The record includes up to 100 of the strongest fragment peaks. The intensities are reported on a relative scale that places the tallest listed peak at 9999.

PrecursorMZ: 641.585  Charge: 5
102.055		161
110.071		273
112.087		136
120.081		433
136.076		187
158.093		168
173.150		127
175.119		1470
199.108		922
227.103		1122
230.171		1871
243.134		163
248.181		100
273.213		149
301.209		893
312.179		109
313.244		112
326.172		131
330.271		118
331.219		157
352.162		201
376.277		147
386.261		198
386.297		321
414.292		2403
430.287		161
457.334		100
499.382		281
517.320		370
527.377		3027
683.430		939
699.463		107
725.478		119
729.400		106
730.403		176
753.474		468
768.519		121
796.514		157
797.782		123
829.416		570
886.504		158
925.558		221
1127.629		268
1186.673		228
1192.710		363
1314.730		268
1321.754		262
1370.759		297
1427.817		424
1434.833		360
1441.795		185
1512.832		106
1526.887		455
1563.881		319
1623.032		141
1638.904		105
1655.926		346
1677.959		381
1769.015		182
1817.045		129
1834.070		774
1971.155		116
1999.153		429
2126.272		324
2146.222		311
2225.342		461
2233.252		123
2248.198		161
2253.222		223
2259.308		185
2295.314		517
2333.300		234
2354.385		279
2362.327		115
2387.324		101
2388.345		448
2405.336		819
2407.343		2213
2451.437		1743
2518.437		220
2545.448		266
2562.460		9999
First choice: [TMT6plex]-ALIPEPEVK[TMT6plex]IEVLQK[TMT6plex]PFIC[Carbamidomethyl]HR (confident)
Molecular formula: C140[13C]12H250N33[15N]3O36S
Cleavages seen: 16 of 20
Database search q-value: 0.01
Species: Homo sapiens
Measured neutral mass: 3202.889 Da
Peptide ends: one end was not made by the enzyme
Order taken from the database: P4-E5, P16-C19
Annotation: 2562.460 = y17-H2O, 527.377 = b3, 414.292 = b2, 230.171 = whole tag, 2451.437 = y16, 175.119 = y1, 227.103 = int(PE), 683.430 = int(PEVK[TMT6plex]), 199.108 = int(PE-CO), 301.209 = b1, 829.416 = y6, 753.474 = b5, 2225.342 = y14, 1526.887 = y10, 120.081 = immonium F, 1427.817 = y9, 1655.926 = y11, 2126.272 = y13, 386.297 = a2, 499.382 = a3, 2354.385 = y15, 110.071 = immonium H, 1314.730 = y8, 1186.673 = y7, 925.558 = int(PEVK[TMT6plex]IE), 1769.015 = y12, 158.093 = y1-NH3, 243.134 = int(IE), 102.055 = immonium E, 796.514 = int(PEVK[TMT6plex]I), 273.213 = a1, 112.087 = immonium R-NH3, 326.172 = int(PEV), 725.478 = a5, 312.179 = y2, 699.463 = int(EVK[TMT6plex]I), 1638.904 = y11-NH3, 457.334 = int(VK[TMT6plex])

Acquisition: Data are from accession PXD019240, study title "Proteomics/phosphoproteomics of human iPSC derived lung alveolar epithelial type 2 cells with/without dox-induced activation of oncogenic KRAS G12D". This sample is of Homo sapiens origin. Sample details: strain: iPSC line with NKX2-1 GFP and SFTPC tdTomato reporters; material: iPSC-derived alveolar epithelial type 2 cells; genotype: doxycycline-inducible KRAS G12D in AAVS1; extract: whole proteome; tmt mix: doxycycline vs vehicle. Digestion: trypsin. MS used: Q Exactive HF-X. Fragment m/z values are singly charged equivalents where a charge could be assigned, and as recorded otherwise.